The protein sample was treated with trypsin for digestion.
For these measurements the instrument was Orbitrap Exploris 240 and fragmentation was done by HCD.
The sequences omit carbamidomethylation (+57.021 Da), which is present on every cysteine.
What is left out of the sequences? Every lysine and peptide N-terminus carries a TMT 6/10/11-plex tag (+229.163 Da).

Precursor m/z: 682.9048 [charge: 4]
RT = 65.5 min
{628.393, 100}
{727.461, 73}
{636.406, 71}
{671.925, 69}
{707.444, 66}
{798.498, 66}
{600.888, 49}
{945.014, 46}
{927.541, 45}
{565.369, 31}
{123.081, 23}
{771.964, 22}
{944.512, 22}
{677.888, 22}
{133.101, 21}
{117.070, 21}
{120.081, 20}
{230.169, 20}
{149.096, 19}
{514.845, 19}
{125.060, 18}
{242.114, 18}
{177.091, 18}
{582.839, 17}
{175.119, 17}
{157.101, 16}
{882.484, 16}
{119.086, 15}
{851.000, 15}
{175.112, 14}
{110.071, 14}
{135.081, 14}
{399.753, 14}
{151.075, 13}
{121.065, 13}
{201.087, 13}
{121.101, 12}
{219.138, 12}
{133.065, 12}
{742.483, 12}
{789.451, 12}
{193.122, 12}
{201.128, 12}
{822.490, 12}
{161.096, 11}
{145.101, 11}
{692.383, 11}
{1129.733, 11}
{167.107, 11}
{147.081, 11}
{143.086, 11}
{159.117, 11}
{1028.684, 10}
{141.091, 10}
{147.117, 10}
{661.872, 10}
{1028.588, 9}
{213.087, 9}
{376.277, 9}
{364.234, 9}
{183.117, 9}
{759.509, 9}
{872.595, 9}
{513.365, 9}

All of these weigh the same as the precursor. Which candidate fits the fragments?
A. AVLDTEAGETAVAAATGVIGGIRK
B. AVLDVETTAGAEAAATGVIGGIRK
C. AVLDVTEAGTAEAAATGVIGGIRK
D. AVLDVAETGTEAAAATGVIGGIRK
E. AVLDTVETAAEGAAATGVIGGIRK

D = AVLDVAETGTEAAAATGVIGGIRK.

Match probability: 99%
Interpreted peaks:
| m/z | ion |
|---|---|
| 376.277 | y1 |
| 759.509 | y5 |
| 872.595 | y6 |
| 1028.684 | y8 |
| 514.845 | y8^2 |
| 1129.733 | y9 |
| 565.369 | y9^2 |
| 600.888 | y10^2 |
| 636.406 | y11^2 |
| 671.925 | y12^2 |
| 707.444 | y13^2 |
| 771.964 | y14^2 |
| 822.490 | y15^2 |
| 851.000 | y16^2 |
| 513.365 | b3 |
| 628.393 | b4 |
| 727.461 | b5 |
| 798.498 | b6 |
| 927.541 | b7 |
| 1028.588 | b8 |
| 742.483 | y5-NH3 |
| 201.087 | int. AE |
| 230.169 | intact tag |